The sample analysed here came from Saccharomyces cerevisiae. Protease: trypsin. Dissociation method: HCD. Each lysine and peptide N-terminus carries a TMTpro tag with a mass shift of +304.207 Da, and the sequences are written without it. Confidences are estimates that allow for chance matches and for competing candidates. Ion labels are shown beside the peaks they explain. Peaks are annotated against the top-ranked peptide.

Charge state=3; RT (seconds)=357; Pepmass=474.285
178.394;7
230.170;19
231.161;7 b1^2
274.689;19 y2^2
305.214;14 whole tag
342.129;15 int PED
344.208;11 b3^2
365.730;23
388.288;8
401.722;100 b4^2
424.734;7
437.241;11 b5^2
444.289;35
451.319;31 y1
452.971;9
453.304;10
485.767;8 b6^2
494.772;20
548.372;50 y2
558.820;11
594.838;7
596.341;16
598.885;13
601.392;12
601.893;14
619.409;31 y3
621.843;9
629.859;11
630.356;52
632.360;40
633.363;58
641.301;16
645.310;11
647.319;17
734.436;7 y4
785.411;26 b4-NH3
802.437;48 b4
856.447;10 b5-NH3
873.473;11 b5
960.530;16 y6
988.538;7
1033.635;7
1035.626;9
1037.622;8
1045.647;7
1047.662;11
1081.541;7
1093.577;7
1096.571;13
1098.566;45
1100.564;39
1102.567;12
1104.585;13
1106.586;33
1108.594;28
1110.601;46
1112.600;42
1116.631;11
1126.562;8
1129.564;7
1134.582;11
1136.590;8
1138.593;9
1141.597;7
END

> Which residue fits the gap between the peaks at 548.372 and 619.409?
A gap of 71.037 fits alanine (A), residue mass 71.037.

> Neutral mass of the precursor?
1419.833 Da, which is the difference m/z − 1.00728 multiplied by 3.

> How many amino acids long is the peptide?
Peptide length = 7 residues.

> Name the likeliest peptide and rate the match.
RPEDAPK
Match confidence: 0.99
Competing matches: nothing close

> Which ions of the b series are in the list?
b1, b3, b4, b5 and b6.